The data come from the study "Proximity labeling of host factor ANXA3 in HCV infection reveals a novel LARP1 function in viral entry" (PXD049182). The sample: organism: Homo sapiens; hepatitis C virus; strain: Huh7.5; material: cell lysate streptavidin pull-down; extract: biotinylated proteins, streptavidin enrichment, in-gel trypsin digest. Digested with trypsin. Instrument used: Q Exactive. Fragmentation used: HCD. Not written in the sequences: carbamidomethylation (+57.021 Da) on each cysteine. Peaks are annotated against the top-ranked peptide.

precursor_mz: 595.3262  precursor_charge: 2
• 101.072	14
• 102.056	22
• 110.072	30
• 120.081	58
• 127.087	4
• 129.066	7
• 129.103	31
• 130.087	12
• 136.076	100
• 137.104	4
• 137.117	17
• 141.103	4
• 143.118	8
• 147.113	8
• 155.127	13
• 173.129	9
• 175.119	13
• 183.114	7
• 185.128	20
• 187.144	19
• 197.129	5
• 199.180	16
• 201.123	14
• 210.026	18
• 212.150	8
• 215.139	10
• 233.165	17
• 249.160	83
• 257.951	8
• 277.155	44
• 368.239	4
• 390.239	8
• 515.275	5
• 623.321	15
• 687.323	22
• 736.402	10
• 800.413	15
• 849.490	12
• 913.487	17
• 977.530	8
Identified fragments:
- 155.127: y(1) +K[Label:13C(6)15N(2)]
- 212.150: y(2) +G
- 368.239: y(4) +GV
- 515.275: y(5) +M[Oxidation]
- 687.323: y(7) +GD
- 800.413: y(8) +I
- 913.487: y(9) +I
- 277.155: b(2) +YI
- 390.239: b(3) +I
- 137.117: y(1)-H2O
- 623.321: y(7)-CH4SO
- 849.490: y(9)-CH4SO
- 249.160: a(2)
- 136.076: imm Y
Matches: {"YIIIGDM[Oxidation]GVGK[Label:13C(6)15N(2)]": "99%"}
Modifications: oxidation on M7 and a heavy SILAC label on K11; Theoretical neutral mass: 1188.6304 Da; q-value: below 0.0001; From protein: Ras-related protein Rab-14 (RAB14, P61106); Order not shown by the fragments: Y1-I2, G5-D6, G8-V9